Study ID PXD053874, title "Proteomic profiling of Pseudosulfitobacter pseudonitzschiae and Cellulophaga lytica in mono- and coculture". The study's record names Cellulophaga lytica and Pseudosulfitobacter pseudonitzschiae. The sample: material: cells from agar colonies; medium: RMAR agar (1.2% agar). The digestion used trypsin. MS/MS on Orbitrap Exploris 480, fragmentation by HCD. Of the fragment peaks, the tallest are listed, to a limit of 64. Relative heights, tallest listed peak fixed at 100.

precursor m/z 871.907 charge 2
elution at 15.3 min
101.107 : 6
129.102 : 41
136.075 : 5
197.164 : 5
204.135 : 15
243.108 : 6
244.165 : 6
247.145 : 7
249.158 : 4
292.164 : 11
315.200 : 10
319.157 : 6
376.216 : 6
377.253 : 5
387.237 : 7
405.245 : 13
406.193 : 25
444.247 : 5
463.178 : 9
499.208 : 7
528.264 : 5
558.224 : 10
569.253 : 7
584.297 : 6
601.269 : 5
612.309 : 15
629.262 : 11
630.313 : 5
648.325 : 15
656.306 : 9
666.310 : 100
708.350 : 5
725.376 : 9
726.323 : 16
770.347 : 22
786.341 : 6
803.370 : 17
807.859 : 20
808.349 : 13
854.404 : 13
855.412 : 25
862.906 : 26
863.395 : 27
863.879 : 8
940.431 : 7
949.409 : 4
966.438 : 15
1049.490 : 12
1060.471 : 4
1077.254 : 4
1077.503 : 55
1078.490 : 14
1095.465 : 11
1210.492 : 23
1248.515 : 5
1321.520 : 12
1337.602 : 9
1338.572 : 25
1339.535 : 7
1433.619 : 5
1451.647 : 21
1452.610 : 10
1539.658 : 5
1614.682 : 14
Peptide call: KYIQDEYHPYSDGK
Confidence: 0.99
Molecular formula: C79H111N19O26
Calculated mass: 1741.7948 Da
Matched intensity: 72%
Backbone bonds with an ion: 12 of 13
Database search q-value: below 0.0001
Protein match: Glycosyl transferase family 2 (Celly_0082, F0RFH5)
Protein's organism: Cellulophaga lytica
Observed mass: 1741.799 Da
Assigned peaks: 101.107 a1+; 129.102 y1-H2O+; 136.075 imm(Y); 204.135 y2+; 292.164 b2+; 319.157 y3+; 377.253 a3+; 387.237 b3-H2O+; 405.245 b3+; 406.193 y4+; 463.178 internal-PYSD; 569.253 y5+; 630.313 b5-H2O+; 648.325 b5+; 666.310 y6+; 726.323 y12++; 770.347 b12++; 786.341 y7-NH3+; 803.370 y7+; 807.859 y13++; 862.906 precursor-H2O++; 863.395 precursor-NH3++; 940.431 b7+; 949.409 y8-NH3+; 966.438 y8+; 1060.471 b8-NH3+; 1077.503 b8+; 1095.465 y9+; 1210.492 y10+; 1321.520 y11-NH3+; 1337.602 b10+; 1338.572 y11+; 1433.619 y12-H2O+; 1451.647 y12+; 1539.658 b12+; 1614.682 y13+